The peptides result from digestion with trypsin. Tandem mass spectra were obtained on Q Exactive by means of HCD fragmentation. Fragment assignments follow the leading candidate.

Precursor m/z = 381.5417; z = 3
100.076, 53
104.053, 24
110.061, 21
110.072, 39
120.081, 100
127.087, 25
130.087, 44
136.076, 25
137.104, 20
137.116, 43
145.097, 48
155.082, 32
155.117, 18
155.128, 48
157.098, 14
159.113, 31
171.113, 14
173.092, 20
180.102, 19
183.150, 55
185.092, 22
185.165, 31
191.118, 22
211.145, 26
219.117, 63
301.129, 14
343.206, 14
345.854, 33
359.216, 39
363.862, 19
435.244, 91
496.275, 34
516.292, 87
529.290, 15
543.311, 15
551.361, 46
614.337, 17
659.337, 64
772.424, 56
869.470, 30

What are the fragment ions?
155.13 is y1 | 359.22 is y3 | 496.28 is y4 | 659.34 is y5 | 772.42 is y6 | 869.47 is y7 | 435.24 is y7++ | 173.09 is b2 | 137.12 is y1-H2O | 155.08 is b2-H2O | 145.10 is a2 | 183.15 is internal-PL-CO | 211.15 is internal-PL | 301.13 is internal-YH | 110.07 is immonium H | 120.08 is immonium F | 136.08 is immonium Y

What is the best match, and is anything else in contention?
- ATTPLYHGFK(+8) (0.99)

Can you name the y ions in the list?
y1, y3, y4, y5, y6 and y7.

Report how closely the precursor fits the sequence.
Calc. m/z 381.5410, error +1.9 ppm.

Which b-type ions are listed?
b2.

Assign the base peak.
The peak at m/z 120.081 belongs to immonium F, i.e. the immonium ion of phenylalanine.